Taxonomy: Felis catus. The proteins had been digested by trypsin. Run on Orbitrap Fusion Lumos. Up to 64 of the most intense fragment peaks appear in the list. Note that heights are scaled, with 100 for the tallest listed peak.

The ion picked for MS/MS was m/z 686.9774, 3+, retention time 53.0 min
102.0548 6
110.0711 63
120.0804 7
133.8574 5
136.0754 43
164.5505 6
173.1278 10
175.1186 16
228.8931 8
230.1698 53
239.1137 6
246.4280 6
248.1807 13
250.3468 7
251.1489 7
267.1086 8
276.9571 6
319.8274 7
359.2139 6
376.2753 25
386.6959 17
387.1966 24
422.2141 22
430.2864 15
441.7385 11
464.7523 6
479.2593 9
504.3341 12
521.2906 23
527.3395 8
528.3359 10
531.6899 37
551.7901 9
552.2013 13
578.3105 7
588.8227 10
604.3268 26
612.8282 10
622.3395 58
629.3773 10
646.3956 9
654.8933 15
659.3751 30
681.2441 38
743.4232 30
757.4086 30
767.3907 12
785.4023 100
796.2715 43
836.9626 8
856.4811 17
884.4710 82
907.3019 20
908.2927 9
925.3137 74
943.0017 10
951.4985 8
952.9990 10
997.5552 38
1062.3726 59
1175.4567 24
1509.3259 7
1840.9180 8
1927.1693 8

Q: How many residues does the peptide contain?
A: Residue count: 15.

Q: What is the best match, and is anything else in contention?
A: (+229.16)-SGFTYVLHEDEC(+57.02)C(+57.02)GR [99%]

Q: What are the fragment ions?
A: 175.1186 is y1; 552.2013 is y4; 681.2441 is y5; 796.2715 is y6; 925.3137 is y7; 1062.3726 is y8; 531.6899 is y8++; 1175.4567 is y9; 521.2906 is b3; 622.3395 is b4; 785.4023 is b5; 884.4710 is b6; 997.5552 is b7; 907.3019 is y7-H2O; 908.2927 is y7-NH3; 604.3268 is b4-H2O; 767.3907 is b5-H2O; 757.4086 is a5; 856.4811 is a6; 239.1137 is internal HE-CO; 251.1489 is internal LH; 267.1086 is internal HE; 479.2593 is internal VLHE; 102.0548 is Imm-E; 110.0711 is Imm-H; 120.0804 is Imm-F; 136.0754 is Imm-Y; 230.1698 is tag ion

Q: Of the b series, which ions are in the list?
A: b3, b4, b5, b6 and b7.

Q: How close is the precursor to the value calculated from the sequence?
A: The expected m/z is 686.9785, making the error -1.7 ppm.